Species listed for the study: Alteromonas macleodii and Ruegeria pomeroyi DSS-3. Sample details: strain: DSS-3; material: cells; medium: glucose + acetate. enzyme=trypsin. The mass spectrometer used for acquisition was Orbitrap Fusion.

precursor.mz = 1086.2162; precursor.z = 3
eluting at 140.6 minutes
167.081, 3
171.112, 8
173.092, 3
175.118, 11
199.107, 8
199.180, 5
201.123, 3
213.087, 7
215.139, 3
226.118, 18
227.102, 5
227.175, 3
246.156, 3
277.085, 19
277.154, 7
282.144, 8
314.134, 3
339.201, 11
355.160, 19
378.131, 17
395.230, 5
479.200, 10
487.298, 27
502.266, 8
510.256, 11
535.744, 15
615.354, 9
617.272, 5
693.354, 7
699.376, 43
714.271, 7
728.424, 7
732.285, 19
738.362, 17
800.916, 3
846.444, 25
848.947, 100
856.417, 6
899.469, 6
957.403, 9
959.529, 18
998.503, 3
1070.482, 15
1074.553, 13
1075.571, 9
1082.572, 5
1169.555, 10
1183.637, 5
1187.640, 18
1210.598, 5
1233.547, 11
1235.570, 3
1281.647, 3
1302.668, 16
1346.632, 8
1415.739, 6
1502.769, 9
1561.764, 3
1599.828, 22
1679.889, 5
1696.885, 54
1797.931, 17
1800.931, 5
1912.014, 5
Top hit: M[+15.9949]ETPEQPQLYLITPPSIDLDLFPDQLAR 0.99
Mods: oxidation on M1 | Theoretical neutral mass: 3255.6373 Da | Precursor error: -3.2 ppm | Protein match: Thiamine-phosphate pyrophosphorylase, putative (SPO2056, Q5LRR9) | Position in protein: 1-28 | Precursor neutral mass: 3255.627 Da
Peak annotations:
- y1, 175.118
- y2, 246.156
- y4, 487.298
- y6, 699.376
- y7, 846.444
- y8, 959.529
- y9, 1074.553
- y10, 1187.640
- y11, 1302.668
- y12, 1415.739
- y13, 1502.769
- y14, 1599.828
- y15, 1696.885
- y15++, 848.947
- y16, 1797.931
- y16++, 899.469
- b2, 277.085
- b3, 378.131
- b6, 732.285
- b8, 957.403
- b9, 1070.482
- b10, 1233.547
- b11, 1346.632
- b2-CH4SO, 213.087
- b3-CH4SO, 314.134
- b6-H2O, 714.271
- TP-CO internal, 171.112
- TP internal, 199.107
- LI-CO internal, 199.180
- SI internal, 201.123
- IT internal, 215.139
- QP internal, 226.118
- PE internal, 227.102
- LI internal, 227.175
- LY internal, 277.154
- PPS internal, 282.144
- PQL internal, 339.201
- PEQ internal, 355.160
- PPSI internal, 395.230
- PQLY internal, 502.266
- PPSID internal, 510.256
- PEQPQL internal, 693.354